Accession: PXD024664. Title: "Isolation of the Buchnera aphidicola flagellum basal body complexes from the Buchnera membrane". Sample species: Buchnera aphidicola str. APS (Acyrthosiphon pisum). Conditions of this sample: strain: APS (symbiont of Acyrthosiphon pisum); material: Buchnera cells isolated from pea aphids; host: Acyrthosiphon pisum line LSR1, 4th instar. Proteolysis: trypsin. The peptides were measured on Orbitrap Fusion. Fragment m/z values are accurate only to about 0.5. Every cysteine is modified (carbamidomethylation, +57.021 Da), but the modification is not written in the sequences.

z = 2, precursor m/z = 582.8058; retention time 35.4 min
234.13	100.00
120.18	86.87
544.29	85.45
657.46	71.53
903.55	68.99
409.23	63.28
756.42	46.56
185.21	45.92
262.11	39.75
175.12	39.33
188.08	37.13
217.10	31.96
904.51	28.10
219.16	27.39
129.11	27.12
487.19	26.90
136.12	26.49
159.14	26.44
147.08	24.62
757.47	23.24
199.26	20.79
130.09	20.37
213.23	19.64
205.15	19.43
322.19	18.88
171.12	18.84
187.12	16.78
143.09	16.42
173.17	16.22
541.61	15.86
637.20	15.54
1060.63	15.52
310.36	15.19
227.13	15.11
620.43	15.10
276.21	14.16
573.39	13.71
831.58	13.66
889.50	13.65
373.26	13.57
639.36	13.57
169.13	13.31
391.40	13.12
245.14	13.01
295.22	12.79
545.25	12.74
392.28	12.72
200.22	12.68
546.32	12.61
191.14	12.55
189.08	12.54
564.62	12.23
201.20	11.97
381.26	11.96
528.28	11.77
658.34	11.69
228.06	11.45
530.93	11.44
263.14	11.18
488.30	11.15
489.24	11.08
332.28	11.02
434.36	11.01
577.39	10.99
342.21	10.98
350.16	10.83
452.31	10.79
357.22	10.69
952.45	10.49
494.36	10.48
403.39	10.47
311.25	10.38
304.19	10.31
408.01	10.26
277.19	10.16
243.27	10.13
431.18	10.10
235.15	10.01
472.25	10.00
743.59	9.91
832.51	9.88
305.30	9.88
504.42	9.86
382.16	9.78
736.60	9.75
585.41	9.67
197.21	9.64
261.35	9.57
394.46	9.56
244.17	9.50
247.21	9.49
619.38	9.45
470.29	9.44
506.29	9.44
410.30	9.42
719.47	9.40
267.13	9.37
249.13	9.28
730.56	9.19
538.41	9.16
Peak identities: {"y1": 147.08, "y2": 276.21, "y4": 487.19, "y5": 544.29, "y6": 657.46, "y7": 756.42, "y8": 903.55, "b2": 262.11, "b3": 409.23, "b8": 889.50, "y1-H2O": 129.11, "y6-H2O": 639.36, "b2-NH3": 245.14, "a2": 234.13, "a3": 381.26, "F immonium": 120.18, "b3 13C": 410.30, "y4 13C": 488.30, "y5 13C": 545.25, "y6 13C": 658.34, "y7 13C": 757.47, "y8 13C": 904.51}
Putative peptide: NFFVLGPNEK (secure, 99%)
Chemical formula: C55H81N13O15 | Calculated mass: 1163.5975 Da | Mass error: -0.4 ppm | Bond coverage: 7 of 9 | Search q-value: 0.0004 | Precursor neutral mass: 1163.597 Da | Order not fixed by the main ion series: N1-F2, P7-N8